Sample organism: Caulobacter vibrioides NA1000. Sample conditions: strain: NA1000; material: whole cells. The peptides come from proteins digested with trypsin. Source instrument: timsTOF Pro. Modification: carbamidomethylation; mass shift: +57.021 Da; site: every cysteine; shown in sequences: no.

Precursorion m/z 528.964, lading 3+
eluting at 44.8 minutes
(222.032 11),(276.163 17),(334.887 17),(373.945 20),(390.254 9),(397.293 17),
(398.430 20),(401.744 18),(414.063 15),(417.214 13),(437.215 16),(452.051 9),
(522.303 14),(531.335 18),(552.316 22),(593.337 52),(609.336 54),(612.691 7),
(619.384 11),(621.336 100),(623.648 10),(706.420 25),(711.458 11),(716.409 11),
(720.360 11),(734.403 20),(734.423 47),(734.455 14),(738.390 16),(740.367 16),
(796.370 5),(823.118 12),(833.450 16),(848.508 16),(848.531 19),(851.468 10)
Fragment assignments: 276.163 -> y2 +TR; 552.316 -> y4 +YL; 609.336 -> y5 +G; 738.390 -> y6 +E; 851.468 -> y7 +L; 437.215 -> b4; 621.336 -> b6 +LA; 734.423 -> b7 +L; 720.360 -> y6-H2O; 833.450 -> y7-H2O; 716.409 -> b7-H2O; 593.337 -> a6
Hits:
1. LDHALALLEGYLTR, probability 99%
Molecular formula: C72H117N19O21
Explained intensity: 52%
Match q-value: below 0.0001
Species: Caulobacter vibrioides
Order not fixed by the main ion series: L1-A4, L5-A6, Y11-L12, T13-R14